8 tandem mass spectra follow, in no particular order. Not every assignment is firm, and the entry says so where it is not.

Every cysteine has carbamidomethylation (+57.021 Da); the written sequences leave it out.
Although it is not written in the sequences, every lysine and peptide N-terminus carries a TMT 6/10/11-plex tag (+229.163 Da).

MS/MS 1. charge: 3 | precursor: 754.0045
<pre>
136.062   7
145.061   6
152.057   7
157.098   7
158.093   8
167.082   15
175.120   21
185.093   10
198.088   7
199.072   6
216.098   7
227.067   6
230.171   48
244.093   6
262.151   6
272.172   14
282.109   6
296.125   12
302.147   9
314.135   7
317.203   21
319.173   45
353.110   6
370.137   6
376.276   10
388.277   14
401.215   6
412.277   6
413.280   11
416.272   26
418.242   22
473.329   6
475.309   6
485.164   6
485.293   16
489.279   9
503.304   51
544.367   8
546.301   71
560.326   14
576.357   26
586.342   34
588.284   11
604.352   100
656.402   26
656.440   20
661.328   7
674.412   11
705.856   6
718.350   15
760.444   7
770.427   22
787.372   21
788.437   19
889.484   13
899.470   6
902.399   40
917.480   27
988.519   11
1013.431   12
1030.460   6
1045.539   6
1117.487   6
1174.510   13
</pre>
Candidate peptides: {"SVSTPSEAGSQDS[+79.9663]GDGAVGSR": "99%"}
Matched intensity: 80%
Backbone bonds with an ion: 16 of 20
Species: Mus musculus
Assignments:
| m/z | ion |
|---|---|
| 175.120 | y1 |
| 262.151 | y2 |
| 319.173 | y3 |
| 418.242 | y4 |
| 489.279 | y5 |
| 546.301 | y6 |
| 661.328 | y7 |
| 718.350 | y8 |
| 317.203 | b1 |
| 416.272 | b2 |
| 503.304 | b3 |
| 604.352 | b4 |
| 788.437 | b6 |
| 917.480 | b7 |
| 988.519 | b8 |
| 1045.539 | b9 |
| 158.093 | y1-NH3 |
| 302.147 | y3-NH3 |
| 401.215 | y4-NH3 |
| 787.372 | y9-H3PO4 |
| 902.399 | y10-H3PO4 |
| 1030.460 | y11-H3PO4 |
| 1117.487 | y12-H3PO4 |
| 1174.510 | y13-H3PO4 |
| 485.293 | b3-H2O |
| 586.342 | b4-H2O |
| 770.427 | b6-H2O |
| 899.470 | b7-H2O |
| 388.277 | a2 |
| 475.309 | a3 |
| 576.357 | a4 |
| 760.444 | a6 |
| 889.484 | a7 |
| 145.061 | int GS |
| 157.098 | int VG |
| 167.082 | int PS-H2O |
| 185.093 | int PS |
| 198.088 | int SQ-H2O |
| 216.098 | int SQ |
| 244.093 | int QD |
| 296.125 | int PSE-H2O |
| 314.135 | int PSE |
| 230.171 | whole tag |

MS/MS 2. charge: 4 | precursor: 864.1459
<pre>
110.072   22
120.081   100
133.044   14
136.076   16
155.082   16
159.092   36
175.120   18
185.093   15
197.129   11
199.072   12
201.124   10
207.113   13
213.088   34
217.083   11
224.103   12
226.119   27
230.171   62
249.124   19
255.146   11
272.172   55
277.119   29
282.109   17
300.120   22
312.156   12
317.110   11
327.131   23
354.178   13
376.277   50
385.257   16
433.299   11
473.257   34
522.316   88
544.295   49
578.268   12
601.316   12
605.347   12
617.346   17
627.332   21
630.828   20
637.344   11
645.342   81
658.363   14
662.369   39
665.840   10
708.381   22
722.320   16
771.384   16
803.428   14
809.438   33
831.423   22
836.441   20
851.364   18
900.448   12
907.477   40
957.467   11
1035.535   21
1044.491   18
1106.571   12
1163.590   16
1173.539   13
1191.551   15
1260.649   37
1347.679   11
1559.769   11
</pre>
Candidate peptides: {"GGEATWSGSEFEIS[+79.9663]FPDSPGAQAQADHLPR": "55%", "GGEATWSGSEFEISFPDS[+79.9663]PGAQAQADHLPR": "25%", "GGEATWS[+79.9663]GSEFEISFPDSPGAQAQADHLPR": "10%", "GGEATWSGS[+79.9663]EFEISFPDSPGAQAQADHLPR": "10%"}
Species: Mus musculus
Assignments for the leading candidate:
| m/z | ion |
|---|---|
| 175.120 | y1 |
| 272.172 | y2 |
| 385.257 | y3 |
| 522.316 | y4 |
| 637.344 | y5 |
| 708.381 | y6 |
| 836.441 | y7 |
| 907.477 | y8 |
| 1035.535 | y9 |
| 1106.571 | y10 |
| 1163.590 | y11 |
| 1260.649 | y12 |
| 630.828 | y12^2 |
| 1347.679 | y13 |
| 1559.769 | y15 |
| 473.257 | b3 |
| 544.295 | b4 |
| 645.342 | b5 |
| 831.423 | b6 |
| 1191.551 | b10 |
| 255.146 | y2-NH3 |
| 771.384 | y15-H2O^2 |
| 627.332 | b5-H2O |
| 900.448 | b7-H2O |
| 957.467 | b8-H2O |
| 1044.491 | b9-H2O |
| 1173.539 | b10-H2O |
| 617.346 | a5 |
| 803.428 | a6 |
| 155.082 | int PG |
| 185.093 | int SP |
| 199.072 | int SE-H2O |
| 213.088 | int PD |
| 217.083 | int SE |
| 226.119 | int PGA |
| 249.124 | int EF-CO |
| 277.119 | int EF |
| 282.109 | int PDS-H2O |
| 300.120 | int PDS |
| 354.178 | int PGAQ |
| 110.072 | Imm-H |
| 120.081 | Imm-F |
| 159.092 | Imm-W |
| 230.171 | whole tag |

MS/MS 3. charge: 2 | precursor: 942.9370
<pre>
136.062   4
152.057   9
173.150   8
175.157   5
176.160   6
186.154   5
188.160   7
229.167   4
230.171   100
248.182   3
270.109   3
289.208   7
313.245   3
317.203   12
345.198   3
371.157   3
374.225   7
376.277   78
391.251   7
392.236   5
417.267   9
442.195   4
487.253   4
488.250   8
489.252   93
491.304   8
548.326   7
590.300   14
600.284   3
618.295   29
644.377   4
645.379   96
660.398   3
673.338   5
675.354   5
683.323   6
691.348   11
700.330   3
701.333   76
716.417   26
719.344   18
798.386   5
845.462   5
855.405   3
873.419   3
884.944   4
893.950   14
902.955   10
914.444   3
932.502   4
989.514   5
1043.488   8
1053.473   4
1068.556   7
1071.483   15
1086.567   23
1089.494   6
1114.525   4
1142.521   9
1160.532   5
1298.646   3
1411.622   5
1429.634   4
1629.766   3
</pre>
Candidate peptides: {"SGDET[+79.9663]PGSEAPGDK": "95%"}
Matched intensity: 76%
Backbone bonds with an ion: 12 of 13
Species: Mus musculus
Assignments:
| m/z | ion |
|---|---|
| 376.277 | y1 |
| 491.304 | y2 |
| 548.326 | y3 |
| 645.379 | y4 |
| 716.417 | y5 |
| 845.462 | y6 |
| 989.514 | y8 |
| 1086.567 | y9 |
| 317.203 | b1 |
| 374.225 | b2 |
| 489.252 | b3 |
| 618.295 | b4 |
| 1068.556 | y9-H2O |
| 1298.646 | y11-H3PO4 |
| 600.284 | b4-H2O |
| 701.333 | b5-H3PO4 |
| 798.386 | b6-H3PO4 |
| 855.405 | b7-H3PO4 |
| 1071.483 | b9-H3PO4 |
| 1142.521 | b10-H3PO4 |
| 1411.622 | b13-H3PO4 |
| 289.208 | a1 |
| 590.300 | a4 |
| 893.950 | p-H3PO4^2 |
| 270.109 | int PGD |
| 371.157 | int PGSE |
| 442.195 | int PGSEA |
| 230.171 | whole tag |

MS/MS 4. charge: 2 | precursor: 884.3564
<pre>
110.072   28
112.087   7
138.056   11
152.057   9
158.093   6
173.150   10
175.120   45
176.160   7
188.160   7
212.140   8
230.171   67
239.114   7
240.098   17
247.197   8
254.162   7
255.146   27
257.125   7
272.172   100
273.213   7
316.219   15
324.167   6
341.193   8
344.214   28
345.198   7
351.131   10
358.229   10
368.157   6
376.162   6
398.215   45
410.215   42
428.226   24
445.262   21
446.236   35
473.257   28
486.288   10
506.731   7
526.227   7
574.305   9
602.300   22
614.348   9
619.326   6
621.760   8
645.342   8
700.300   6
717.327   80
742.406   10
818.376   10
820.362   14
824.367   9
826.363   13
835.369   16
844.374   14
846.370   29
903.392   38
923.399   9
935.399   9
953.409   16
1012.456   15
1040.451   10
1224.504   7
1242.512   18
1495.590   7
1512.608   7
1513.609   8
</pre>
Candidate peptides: {"NEEDEGHSN[+0.9840]SS[+79.9663]PR": "95%"}
Matched intensity: 64%
Backbone bonds with an ion: 10 of 12
Species: Mus musculus
Assignments:
| m/z | ion |
|---|---|
| 175.120 | y1 |
| 272.172 | y2 |
| 344.214 | b1 |
| 473.257 | b2 |
| 602.300 | b3 |
| 717.327 | b4 |
| 846.370 | b5 |
| 903.392 | b6 |
| 1040.451 | b7 |
| 1242.512 | b9 |
| 621.760 | b9^2 |
| 158.093 | y1-NH3 |
| 254.162 | y2-H2O |
| 255.146 | y2-NH3 |
| 341.193 | y3-H3PO4 |
| 428.226 | y4-H3PO4 |
| 824.367 | y8-H3PO4 |
| 953.409 | y9-H3PO4 |
| 700.300 | b4-NH3 |
| 1224.504 | b9-H2O |
| 316.219 | a1 |
| 445.262 | a2 |
| 574.305 | a3 |
| 818.376 | a5 |
| 1012.456 | a7 |
| 835.369 | p-H3PO4^2 |
| 110.072 | Imm-H |
| 112.087 | Imm-R-NH3 |
| 230.171 | whole tag |

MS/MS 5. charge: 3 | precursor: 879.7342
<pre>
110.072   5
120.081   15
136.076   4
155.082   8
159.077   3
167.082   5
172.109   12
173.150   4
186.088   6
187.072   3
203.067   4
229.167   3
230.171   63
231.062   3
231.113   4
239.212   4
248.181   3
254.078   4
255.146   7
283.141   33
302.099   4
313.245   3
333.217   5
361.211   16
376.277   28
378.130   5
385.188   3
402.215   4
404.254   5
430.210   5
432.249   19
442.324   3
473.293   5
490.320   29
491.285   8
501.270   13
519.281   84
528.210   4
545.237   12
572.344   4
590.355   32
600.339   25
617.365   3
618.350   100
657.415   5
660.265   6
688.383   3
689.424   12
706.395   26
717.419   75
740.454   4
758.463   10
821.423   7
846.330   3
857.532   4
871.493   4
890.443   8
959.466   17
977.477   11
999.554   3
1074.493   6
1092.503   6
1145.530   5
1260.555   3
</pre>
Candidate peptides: {"MASVVPGQFDDADSS[+79.9663]DSENK": "75%", "MASVVPGQFDDADS[+79.9663]SDSENK": "20%"}
Species: Mus musculus
Assignments for the leading candidate:
| m/z | ion |
|---|---|
| 376.277 | y1 |
| 490.320 | y2 |
| 706.395 | y4 |
| 821.423 | y5 |
| 361.211 | b1 |
| 432.249 | b2 |
| 519.281 | b3 |
| 618.350 | b4 |
| 717.419 | b5 |
| 871.493 | b7 |
| 999.554 | b8 |
| 473.293 | y2-NH3 |
| 688.383 | y4-H2O |
| 890.443 | y6-H3PO4 |
| 977.477 | y7-H3PO4 |
| 1092.503 | y8-H3PO4 |
| 501.270 | b3-H2O |
| 600.339 | b4-H2O |
| 333.217 | a1 |
| 404.254 | a2 |
| 491.285 | a3 |
| 590.355 | a4 |
| 689.424 | a5 |
| 155.082 | int PG |
| 159.077 | int AS |
| 186.088 | int GQ |
| 187.072 | int DA |
| 203.067 | int DS |
| 231.062 | int DD |
| 283.141 | int PGQ |
| 302.099 | int DDA |
| 378.130 | int FDD |
| 430.210 | int PGQF |
| 545.237 | int PGQFD |
| 660.265 | int PGQFDD |
| 120.081 | Imm-F |
| 230.171 | whole tag |

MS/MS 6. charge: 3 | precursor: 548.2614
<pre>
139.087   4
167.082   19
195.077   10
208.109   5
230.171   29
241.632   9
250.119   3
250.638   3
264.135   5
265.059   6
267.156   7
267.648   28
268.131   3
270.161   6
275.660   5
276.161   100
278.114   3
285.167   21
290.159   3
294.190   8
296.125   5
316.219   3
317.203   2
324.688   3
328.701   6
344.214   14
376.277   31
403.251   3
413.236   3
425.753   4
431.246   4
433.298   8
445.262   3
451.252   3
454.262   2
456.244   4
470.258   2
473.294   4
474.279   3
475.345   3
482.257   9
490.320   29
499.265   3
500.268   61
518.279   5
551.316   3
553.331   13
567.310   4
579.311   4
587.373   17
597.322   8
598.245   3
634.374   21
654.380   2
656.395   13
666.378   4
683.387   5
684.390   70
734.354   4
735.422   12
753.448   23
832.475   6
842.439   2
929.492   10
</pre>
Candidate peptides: {"NSS[+79.9663]PPPS[+79.9663]PNK": "95%"}
Matched intensity: 37%
Backbone bonds with an ion: 6 of 9
Species: Mus musculus
Assignments:
| m/z | ion |
|---|---|
| 376.277 | y1 |
| 490.320 | y2 |
| 587.373 | y3 |
| 294.190 | y3^2 |
| 344.214 | b1 |
| 431.246 | b2 |
| 598.245 | b3 |
| 473.294 | y2-NH3 |
| 656.395 | y4-H3PO4 |
| 328.701 | y4-H3PO4^2 |
| 753.448 | y5-H3PO4 |
| 425.753 | y6-H3PO4^2 |
| 474.279 | y7-H3PO4^2 |
| 413.236 | b2-H2O |
| 500.268 | b3-H3PO4 |
| 597.322 | b4-H3PO4 |
| 316.219 | a1 |
| 403.251 | a2 |
| 230.171 | whole tag |

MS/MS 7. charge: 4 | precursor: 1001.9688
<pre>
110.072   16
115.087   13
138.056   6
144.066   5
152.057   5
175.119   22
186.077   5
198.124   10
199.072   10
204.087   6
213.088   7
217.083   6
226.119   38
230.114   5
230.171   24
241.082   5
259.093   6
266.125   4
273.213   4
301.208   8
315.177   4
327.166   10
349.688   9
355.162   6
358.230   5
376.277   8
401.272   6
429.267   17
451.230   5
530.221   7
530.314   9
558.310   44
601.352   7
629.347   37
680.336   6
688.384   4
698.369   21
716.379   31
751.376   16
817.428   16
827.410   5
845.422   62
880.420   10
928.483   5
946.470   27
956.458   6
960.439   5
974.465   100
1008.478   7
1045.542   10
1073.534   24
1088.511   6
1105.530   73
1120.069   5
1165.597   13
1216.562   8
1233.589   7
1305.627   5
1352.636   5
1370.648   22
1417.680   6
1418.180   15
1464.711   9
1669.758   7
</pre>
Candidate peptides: {"AGAEASEEVPQTS[+79.9663]LSSARPGTPSDHQPQEATQFER": "25%", "AGAEASEEVPQTSLSSARPGT[+79.9663]PSDHQPQEATQFER": "25%", "AGAEASEEVPQTSLS[+79.9663]SARPGTPSDHQPQEATQFER": "20%", "AGAEASEEVPQTSLSS[+79.9663]ARPGTPSDHQPQEATQFER": "15%"}
Species: Mus musculus
Assignments for the leading candidate:
| m/z | ion |
|---|---|
| 175.119 | y1 |
| 451.230 | y3 |
| 226.119 | y3^2 |
| 680.336 | y5 |
| 751.376 | y6 |
| 880.420 | y7 |
| 1008.478 | y8 |
| 1105.530 | y9 |
| 1233.589 | y10 |
| 1370.648 | y11 |
| 1669.758 | y14 |
| 301.208 | b1 |
| 358.230 | b2 |
| 429.267 | b3 |
| 558.310 | b4 |
| 629.347 | b5 |
| 716.379 | b6 |
| 845.422 | b7 |
| 974.465 | b8 |
| 1073.534 | b9 |
| 1088.511 | y9-NH3 |
| 1352.636 | y11-H2O |
| 1417.680 | y26-H3PO4^2 |
| 698.369 | b6-H2O |
| 827.410 | b7-H2O |
| 956.458 | b8-H2O |
| 273.213 | a1 |
| 401.272 | a3 |
| 530.314 | a4 |
| 601.352 | a5 |
| 688.384 | a6 |
| 817.428 | a7 |
| 946.470 | a8 |
| 1045.542 | a9 |
| 199.072 | int SE-H2O |
| 217.083 | int SE |
| 230.114 | int QT |
| 241.082 | int EE-H2O |
| 259.093 | int EE |
| 266.125 | int HQ |
| 315.177 | int SAR |
| 327.166 | int PQT |
| 355.162 | int PQE |
| 110.072 | Imm-H |
| 230.171 | whole tag |
| 1418.180 | y26-H3PO4^2+i |

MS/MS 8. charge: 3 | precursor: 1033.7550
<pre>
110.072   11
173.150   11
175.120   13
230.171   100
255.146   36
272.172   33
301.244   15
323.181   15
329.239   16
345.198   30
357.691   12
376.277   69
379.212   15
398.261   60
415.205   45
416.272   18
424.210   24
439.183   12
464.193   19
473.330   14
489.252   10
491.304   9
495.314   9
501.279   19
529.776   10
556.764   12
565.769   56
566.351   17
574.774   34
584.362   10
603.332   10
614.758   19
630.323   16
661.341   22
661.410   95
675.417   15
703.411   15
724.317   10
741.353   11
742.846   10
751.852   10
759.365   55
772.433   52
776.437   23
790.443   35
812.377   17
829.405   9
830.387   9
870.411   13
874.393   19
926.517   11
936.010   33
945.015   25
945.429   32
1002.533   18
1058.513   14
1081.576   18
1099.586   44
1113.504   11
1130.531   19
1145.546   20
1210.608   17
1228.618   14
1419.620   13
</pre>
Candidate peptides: {"DSGRS[+79.9663]DVSDIGS[+79.9663]DNCSLADEEQTPR": "85%", "DSGRS[+79.9663]DVSDIGSDNCS[+79.9663]LADEEQTPR": "5%"}
Matched intensity: 41%
Backbone bonds with an ion: 15 of 24
Species: Mus musculus
Assignments for the leading candidate:
| m/z | ion |
|---|---|
| 175.120 | y1 |
| 272.172 | y2 |
| 501.279 | y4 |
| 630.323 | y5 |
| 759.365 | y6 |
| 874.393 | y7 |
| 945.429 | y8 |
| 1058.513 | y9 |
| 1145.546 | y10 |
| 1419.620 | y12 |
| 345.198 | b1 |
| 489.252 | b3 |
| 323.181 | b4^2 |
| 464.193 | b6^2 |
| 614.758 | b9^2 |
| 255.146 | y2-NH3 |
| 741.353 | y6-H2O |
| 357.691 | b5-H3PO4^2 |
| 829.405 | b6-H3PO4 |
| 415.205 | b6-H3PO4^2 |
| 1130.531 | b9-H3PO4 |
| 565.769 | b9-H3PO4^2 |
| 230.171 | whole tag |

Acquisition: Derived from Mus musculus. The study examines signaling changes underlying beta-cell dysfunction in obese diabetic db/db mice and their recovery toward a normal phenotype when moved from a hyperglycemic to a euglycemic environment. Pancreatic islets from db/db and wild-type mice were profiled by TMT-based quantitative phosphoproteomics and sialylated N-glycopeptide proteomics.